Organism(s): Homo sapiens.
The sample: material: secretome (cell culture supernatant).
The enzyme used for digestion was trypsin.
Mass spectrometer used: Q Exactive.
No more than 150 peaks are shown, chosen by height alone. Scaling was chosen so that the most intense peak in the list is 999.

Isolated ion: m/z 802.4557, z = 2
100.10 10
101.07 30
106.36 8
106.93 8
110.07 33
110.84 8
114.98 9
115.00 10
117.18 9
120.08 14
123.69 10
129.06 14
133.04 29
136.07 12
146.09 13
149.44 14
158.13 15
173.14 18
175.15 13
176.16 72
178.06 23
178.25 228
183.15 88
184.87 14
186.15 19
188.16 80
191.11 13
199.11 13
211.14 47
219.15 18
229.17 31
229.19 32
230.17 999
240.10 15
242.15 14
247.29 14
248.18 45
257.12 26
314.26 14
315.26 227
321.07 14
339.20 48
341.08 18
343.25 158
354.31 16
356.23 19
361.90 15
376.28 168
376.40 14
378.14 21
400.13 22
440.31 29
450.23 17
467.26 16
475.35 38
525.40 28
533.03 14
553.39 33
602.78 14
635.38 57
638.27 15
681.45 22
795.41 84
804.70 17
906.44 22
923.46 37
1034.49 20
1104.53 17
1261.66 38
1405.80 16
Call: (tmt)-LPLQQC(cam)C(cam)VK(tmt) (prob. 0.99)
Mods: a TMT 6/10/11-plex tag on the N-terminus, carbamidomethylation on C6, carbamidomethylation on C7 and a TMT 6/10/11-plex tag on K9
Theoretical neutral mass: 1602.8991 Da
Explained intensity: 60%
Bond coverage: 8 of 8
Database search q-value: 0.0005
Protein match: Keratinocyte proline-rich protein (KPRP, Q5T749)
Protein positions: 11-19
Organism: Homo sapiens
Order not fixed by the main ion series: none
Ions assigned:
tag ion 230.17
a1 315.26
int. PLQ 339.20
b1 343.25
y1 376.28
b2 440.31
int. PLQQ 467.26
y2 475.35
a3 525.40
b3 553.39
y3 635.38
b4 681.45
y4 795.41
y5-NH3 906.44
y5 923.46
y6-NH3 1034.49
y8 1261.66